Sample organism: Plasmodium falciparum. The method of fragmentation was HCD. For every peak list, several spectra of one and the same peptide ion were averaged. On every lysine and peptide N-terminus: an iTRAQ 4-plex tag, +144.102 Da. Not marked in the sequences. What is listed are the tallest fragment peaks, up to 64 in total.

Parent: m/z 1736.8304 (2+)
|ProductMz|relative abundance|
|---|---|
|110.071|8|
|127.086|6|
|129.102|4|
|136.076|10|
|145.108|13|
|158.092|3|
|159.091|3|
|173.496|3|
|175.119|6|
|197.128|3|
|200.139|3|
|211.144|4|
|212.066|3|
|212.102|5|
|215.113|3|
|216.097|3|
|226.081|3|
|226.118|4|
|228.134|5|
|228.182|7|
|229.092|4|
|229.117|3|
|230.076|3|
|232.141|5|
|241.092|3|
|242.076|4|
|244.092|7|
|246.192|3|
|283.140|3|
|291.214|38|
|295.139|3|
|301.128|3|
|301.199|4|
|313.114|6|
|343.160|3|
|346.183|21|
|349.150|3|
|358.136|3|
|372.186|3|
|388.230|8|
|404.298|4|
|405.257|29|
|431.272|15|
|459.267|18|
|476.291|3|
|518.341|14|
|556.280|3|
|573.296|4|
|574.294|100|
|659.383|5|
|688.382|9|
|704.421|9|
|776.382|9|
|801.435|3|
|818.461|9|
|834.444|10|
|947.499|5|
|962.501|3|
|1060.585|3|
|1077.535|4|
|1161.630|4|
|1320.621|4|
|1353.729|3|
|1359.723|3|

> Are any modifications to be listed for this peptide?
No, none.

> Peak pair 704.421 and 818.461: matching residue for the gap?
Gap of 114.040 observed, consistent with residue mass 114.043 for asparagine (N).

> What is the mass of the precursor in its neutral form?
3471.646 Da. Working: subtract the proton mass 1.00728 from the m/z, then multiply by 2.

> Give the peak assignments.
136.076 is Y immonium, 145.108 is intact tag, 159.091 is W immonium, 200.139 is int(NI-CO), 216.097 is int(QD-CO), 228.134 is int(NI), 229.117 is int(ID), 230.076 is int(DN), 232.141 is b1, 244.092 is int(QD), 291.214 is y1, 301.128 is int(NW), 343.160 is int(NID), 346.183 is b2, 358.136 is int(QDN), 388.230 is y2-NH3, 405.257 is y2, 431.272 is a3, 459.267 is b3, 518.341 is y3, 556.280 is b4-H2O, 574.294 is b4, 704.421 is y4, 801.435 is y5-NH3, 818.461 is y5, 834.444 is b6, 947.499 is y6, 962.501 is b7, 1060.585 is y7, 1077.535 is b8, 1161.630 is y8, 1320.621 is b10

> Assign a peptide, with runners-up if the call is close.
SNIDIFQDNEIYGDNENWTLENWINK
Est. probability: 0.99

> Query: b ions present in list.
b1, b2, b3, b4, b6, b7, b8 and b10.